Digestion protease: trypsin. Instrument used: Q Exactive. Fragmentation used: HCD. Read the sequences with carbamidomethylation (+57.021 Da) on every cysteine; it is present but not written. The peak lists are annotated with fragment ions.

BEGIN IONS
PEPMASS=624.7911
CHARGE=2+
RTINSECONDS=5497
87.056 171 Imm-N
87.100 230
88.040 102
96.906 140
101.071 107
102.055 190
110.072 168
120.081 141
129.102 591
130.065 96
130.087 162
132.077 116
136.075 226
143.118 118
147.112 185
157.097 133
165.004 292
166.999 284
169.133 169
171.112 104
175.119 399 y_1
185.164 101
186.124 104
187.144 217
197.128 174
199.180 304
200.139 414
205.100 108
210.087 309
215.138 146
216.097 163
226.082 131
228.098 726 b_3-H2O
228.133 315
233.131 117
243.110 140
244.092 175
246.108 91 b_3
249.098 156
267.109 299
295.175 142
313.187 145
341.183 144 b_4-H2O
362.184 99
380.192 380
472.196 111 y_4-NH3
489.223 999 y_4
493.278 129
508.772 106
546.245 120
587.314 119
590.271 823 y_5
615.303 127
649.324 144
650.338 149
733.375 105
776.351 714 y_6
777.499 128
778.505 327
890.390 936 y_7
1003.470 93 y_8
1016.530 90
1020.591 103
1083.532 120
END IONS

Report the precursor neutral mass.
In daltons, 1247.568, from (m/z − 1.00728) × 2.

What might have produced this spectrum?
GSTINWTPCGR, secure

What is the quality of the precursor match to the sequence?
m/z calculated: 624.7931. Resulting error: -3.2 ppm.

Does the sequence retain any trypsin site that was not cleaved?
The peptide contains none.

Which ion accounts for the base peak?
m/z 489.223 represents y_4, namely the last 4 residues (PCGR), charge 1+.

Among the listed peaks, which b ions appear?
b3.